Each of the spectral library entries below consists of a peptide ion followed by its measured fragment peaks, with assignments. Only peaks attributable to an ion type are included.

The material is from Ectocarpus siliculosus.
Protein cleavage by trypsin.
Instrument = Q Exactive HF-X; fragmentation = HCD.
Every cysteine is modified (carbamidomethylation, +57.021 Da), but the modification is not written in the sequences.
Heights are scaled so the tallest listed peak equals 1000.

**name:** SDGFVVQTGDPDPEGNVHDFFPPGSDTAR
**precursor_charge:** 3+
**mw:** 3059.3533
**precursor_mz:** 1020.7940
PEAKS
[213.086, 76] "int(DP)"
[228.134, 92] "int(VQ)"
[260.088, 184] "b3+"
[304.165, 127] "int(GFV)"
[347.204, 127] "y3+"
[379.160, 313] "a4+"
[389.145, 104] "b4-H2O+"
[407.155, 408] "b4+"
[478.229, 223] "a5+"
[488.212, 170] "b5-H2O+"
[506.224, 388] "b5+"
[577.300, 76] "a6+"
[587.285, 70] "b6-H2O+"
[605.292, 146] "b6+"
[703.336, 160] "y7+"
[800.389, 1000] "y8+"
[913.419, 72] "y17-NH3++"
[921.924, 743] "y17++"
[947.459, 202] "y9+"
[1027.962, 670] "y19++"
[1094.529, 208] "y10+"
[1113.986, 187] "y21++"
[1164.516, 253] "y22++"
[1209.561, 192] "y11+"
[1220.032, 248] "y23-NH3++"
[1278.080, 202] "y24++"
[1278.583, 345] "y24++ 13C"
[1346.612, 225] "y12+"
[1616.758, 74] "y15+"
[1842.851, 157] "y17+"
Posterior probability: 99%

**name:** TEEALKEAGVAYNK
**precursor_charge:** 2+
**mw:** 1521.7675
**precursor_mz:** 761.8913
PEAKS
[129.103, 1000] "y1-H2O+"
[130.087, 188] "y1-NH3+"
[136.076, 512] "Imm-Y"
[147.113, 416] "y1+"
[201.087, 106] "int(EA)"
[203.103, 499] "a2+"
[231.098, 804] "b2+"
[242.187, 126] "int(LK)"
[243.145, 100] "y2-H2O+"
[244.130, 244] "y2-NH3+"
[261.156, 805] "y2+"
[360.140, 534] "b3+"
[413.168, 116] "b4-H2O+"
[424.218, 403] "y3+"
[431.178, 759] "b4+"
[490.270, 119] "y9++"
[495.256, 435] "y4+"
[516.267, 125] "a5+"
[526.251, 131] "b5-H2O+"
[544.261, 206] "b5+"
[582.326, 142] "y11++"
[646.846, 346] "y12++"
[651.348, 244] "y6+"
[711.365, 97] "y13++"
[722.386, 322] "y7+"
[752.888, 163] "precursor-H2O++"
[753.383, 246] "precursor-NH3++"
[801.402, 193] "b7+"
[833.422, 116] "y8-H2O+"
[851.426, 558] "y8+"
[872.437, 112] "b8+"
[929.458, 105] "b9+"
[979.522, 636] "y9+"
[1028.529, 144] "b10+"
[1092.611, 287] "y10+"
[1099.561, 263] "b11+"
[1163.646, 203] "y11+"
[1262.621, 110] "b12+"
[1292.692, 163] "y12+"
Posterior probability: 99%